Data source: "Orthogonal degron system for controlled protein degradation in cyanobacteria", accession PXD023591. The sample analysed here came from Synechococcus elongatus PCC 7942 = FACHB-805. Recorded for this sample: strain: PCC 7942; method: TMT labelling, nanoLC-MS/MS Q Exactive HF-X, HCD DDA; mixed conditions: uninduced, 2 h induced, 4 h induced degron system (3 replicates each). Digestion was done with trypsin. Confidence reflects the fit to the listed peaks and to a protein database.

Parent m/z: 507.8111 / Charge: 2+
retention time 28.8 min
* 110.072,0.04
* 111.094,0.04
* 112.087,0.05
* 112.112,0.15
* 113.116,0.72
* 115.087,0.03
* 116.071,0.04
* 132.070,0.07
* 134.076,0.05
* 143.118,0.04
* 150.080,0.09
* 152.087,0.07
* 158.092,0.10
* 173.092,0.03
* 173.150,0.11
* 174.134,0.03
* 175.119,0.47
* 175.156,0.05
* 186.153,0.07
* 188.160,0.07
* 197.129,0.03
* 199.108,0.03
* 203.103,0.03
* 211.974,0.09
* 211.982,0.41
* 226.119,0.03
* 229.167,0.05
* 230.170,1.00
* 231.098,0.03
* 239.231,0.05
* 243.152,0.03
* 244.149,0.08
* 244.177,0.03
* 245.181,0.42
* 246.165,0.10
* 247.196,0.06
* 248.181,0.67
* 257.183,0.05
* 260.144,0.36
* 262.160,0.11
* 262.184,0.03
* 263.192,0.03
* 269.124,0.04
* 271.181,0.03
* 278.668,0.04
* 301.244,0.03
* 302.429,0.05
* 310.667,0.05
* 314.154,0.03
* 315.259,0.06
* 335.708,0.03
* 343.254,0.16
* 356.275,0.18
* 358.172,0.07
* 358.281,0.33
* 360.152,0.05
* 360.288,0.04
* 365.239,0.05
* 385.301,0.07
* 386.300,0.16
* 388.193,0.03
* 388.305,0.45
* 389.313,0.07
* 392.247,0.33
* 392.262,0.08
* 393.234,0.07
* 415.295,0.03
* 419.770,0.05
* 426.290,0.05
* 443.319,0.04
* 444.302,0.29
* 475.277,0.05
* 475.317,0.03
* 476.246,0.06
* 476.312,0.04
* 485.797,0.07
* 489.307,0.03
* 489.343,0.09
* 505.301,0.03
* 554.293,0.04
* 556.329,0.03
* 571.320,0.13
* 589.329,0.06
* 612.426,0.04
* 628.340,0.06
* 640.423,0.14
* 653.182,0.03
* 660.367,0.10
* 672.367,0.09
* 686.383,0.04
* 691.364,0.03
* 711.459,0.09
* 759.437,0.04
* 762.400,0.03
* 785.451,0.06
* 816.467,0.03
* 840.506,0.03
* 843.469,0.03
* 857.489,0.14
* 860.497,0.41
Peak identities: {"112.087": "Imm-R-NH3", "158.092": "y1-NH3+", "175.119": "y1+", "230.170": "whole tag", "315.259": "a1+", "343.254": "b1+", "358.172": "y3-NH3+", "426.290": "b2-H2O+", "444.302": "b2+", "554.293": "y5-NH3+", "571.320": "y5+", "612.426": "a4+", "640.423": "b4+", "672.367": "y6+", "711.459": "b5+", "840.506": "b6+"}
Peptide matches:
* (+229.16)-LTPVAER (confidence 99%)
Modified residues: a TMT 6/10/11-plex tag on the N-terminus | Calculated mass: 1013.6072 Da | Bond coverage: 5 of 6 | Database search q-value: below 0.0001 | Observed mass: 1013.608 Da | Order not fixed by the main ion series: P3-V4